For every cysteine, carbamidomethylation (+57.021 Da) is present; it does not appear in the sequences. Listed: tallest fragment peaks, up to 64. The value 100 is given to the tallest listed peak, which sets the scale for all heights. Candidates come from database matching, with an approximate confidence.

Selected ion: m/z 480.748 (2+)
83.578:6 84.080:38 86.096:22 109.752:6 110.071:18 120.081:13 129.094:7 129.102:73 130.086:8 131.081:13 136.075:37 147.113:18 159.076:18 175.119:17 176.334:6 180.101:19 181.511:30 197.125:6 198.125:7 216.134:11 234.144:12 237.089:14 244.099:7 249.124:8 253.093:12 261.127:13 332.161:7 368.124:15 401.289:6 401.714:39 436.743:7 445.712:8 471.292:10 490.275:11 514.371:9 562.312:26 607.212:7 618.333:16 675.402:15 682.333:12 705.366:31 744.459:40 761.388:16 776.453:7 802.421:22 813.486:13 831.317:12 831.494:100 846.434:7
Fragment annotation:
* 120.081 = Imm-F
* 131.081 = a_2
* 159.076 = b_2
* 175.119 = y_1
* 401.714 = y_7 2+
* 490.275 = y_4
* 618.333 = y_5
* 705.366 = y_6
* 802.421 = y_7
Best match: SAPSQAFPR (99%)
Elemental formula: C42H65N13O13 | Calculated monoisotopic mass: 959.4825 Da | Explained intensity: 21% | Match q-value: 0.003 | Source protein: Tubulin-specific chaperone D (TBCD, Q9BTW9) | Residues: 960-968 | Taxon: Homo sapiens

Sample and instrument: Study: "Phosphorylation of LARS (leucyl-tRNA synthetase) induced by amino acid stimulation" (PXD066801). Taxon: Homo sapiens. Experimental condition: strain: HEK293T; material: cells; genotype: overexpression of FLAG-tagged LARS; extract: anti-FLAG affinity purification, in-gel digest of LARS band. Digestion enzyme: trypsin. Note that the instrument was Orbitrap Eclipse.